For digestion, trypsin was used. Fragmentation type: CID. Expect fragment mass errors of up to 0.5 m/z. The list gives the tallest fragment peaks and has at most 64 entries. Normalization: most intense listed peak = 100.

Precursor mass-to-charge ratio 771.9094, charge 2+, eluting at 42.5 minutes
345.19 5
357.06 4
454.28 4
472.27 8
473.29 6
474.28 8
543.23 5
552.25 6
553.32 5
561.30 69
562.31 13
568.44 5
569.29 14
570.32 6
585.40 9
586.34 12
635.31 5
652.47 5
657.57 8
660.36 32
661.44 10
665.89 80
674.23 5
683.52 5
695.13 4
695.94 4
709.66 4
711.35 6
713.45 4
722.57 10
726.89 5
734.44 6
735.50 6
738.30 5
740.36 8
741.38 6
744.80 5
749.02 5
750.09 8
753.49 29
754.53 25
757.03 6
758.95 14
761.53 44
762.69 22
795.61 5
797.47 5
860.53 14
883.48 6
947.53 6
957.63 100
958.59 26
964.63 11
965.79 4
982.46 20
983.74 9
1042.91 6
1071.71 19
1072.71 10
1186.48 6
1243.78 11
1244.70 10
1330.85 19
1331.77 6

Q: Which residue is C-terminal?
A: Residue: arginine (R).

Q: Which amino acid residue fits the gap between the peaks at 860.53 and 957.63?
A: The peaks are 97.10 apart, matching proline (P) with residue mass 97.05.

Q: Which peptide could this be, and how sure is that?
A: VISGDNPVTVSEVAR
Confidence: firm, 99%

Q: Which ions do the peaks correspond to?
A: 345.19 is y3, 474.28 is y4, 561.30 is y5, 660.36 is y6, 761.53 is y7, 860.53 is y8, 957.63 is y9, 1071.71 is y10, 1243.78 is y12, 1330.85 is y13, 665.89 is y13++, 722.57 is y14++, 472.27 is b5, 586.34 is b6, 683.52 is b7, 883.48 is b9, 982.46 is b10, 454.28 is b5-H2O, 568.44 is b6-H2O, 569.29 is b6-NH3, 964.63 is b10-H2O, 562.31 is y5 13C, 570.32 is b6-NH3 13C, 661.44 is y6 13C, 762.69 is y7 13C, 958.59 is y9 13C, 965.79 is b10-H2O 13C, 1072.71 is y10 13C, 1244.70 is y12 13C, 1331.77 is y13 13C

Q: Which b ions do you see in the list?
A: b5, b6, b7, b9 and b10.

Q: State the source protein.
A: Cation-transporting ATPase E (SAMN02745229_01682, A0A1M5YTS2, Butyrivibrio fibrisolvens), residues 464 to 478.

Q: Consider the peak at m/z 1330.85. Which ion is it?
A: The ion y13 gives the peak at m/z 1330.85; it corresponds to the last 13 residues (SGDNPVTVSEVAR), charge 1+.